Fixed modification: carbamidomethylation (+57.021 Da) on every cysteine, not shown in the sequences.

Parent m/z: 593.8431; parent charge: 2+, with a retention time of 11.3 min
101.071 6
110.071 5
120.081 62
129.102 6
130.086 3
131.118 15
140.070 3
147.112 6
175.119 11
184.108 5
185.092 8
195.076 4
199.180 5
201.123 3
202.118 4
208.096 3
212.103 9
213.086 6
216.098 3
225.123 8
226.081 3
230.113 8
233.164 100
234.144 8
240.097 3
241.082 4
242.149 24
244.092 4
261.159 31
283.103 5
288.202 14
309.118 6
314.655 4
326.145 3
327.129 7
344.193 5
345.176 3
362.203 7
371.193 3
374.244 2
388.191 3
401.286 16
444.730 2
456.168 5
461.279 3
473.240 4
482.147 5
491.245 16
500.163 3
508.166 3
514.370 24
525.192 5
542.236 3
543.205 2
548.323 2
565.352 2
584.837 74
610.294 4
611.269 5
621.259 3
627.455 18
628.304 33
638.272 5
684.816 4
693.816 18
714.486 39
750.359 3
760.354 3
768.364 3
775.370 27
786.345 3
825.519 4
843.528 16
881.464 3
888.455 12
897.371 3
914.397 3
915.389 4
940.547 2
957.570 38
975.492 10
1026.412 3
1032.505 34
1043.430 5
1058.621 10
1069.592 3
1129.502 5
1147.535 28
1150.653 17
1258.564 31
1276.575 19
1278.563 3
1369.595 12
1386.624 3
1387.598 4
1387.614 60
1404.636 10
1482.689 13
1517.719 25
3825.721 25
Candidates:
* QTNESLLILR - 99%
PTMs: none; Molecular formula: C51H91N15O17; Theoretical neutral mass: 1185.6717 Da; Error: -0.1 ppm; Matched intensity: 27%; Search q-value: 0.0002; Neutral mass: 1185.672 Da; Order not fixed by the main ion series: none
Fragment matches: 101.071 = a1; 175.119 = y1; 202.118 = a2; 212.103 = b2-18; 213.086 = b2-17; 230.113 = b2; 288.202 = y2; 326.145 = b3-18; 327.129 = b3-17; 401.286 = y3; 456.168 = b4-17; 514.370 = y4; 543.205 = b5-17; 584.837 = parent-18^2; 627.455 = y5; 714.486 = y6; 825.519 = y7-18; 843.528 = y7; 881.464 = b8-18; 940.547 = y8-17; 957.570 = y8; 1058.621 = y9

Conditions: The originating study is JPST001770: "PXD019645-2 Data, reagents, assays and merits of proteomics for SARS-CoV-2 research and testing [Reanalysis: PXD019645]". The protease here was trypsin. Instrument: Orbitrap Fusion Lumos.